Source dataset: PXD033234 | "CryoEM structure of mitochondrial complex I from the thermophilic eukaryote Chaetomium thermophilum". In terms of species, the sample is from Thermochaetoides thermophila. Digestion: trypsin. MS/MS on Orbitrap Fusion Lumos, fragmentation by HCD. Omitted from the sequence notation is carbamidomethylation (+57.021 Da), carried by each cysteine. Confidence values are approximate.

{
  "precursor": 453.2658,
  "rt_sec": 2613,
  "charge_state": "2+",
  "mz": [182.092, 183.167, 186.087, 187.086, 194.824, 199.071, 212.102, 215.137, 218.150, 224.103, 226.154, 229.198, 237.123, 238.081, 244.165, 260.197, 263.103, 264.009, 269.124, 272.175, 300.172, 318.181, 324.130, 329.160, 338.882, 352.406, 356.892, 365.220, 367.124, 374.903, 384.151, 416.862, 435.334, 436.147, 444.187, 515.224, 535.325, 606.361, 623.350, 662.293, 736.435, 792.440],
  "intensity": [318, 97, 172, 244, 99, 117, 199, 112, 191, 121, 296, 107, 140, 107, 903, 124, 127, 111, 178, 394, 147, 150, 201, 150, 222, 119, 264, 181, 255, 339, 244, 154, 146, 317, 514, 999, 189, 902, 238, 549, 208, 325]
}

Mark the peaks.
[(218.150, "y2 +AK"), (365.220, "y3 +F"), (535.325, "y5 +GL"), (606.361, "y6 +A"), (792.440, "y7 +W"), (300.172, "b2 +LW"), (272.175, "a2"), (318.181, "int. GLF")]

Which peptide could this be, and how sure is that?
LWAGLFAK
Certainty: 0.99
Competing matches: none

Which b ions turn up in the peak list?
b2.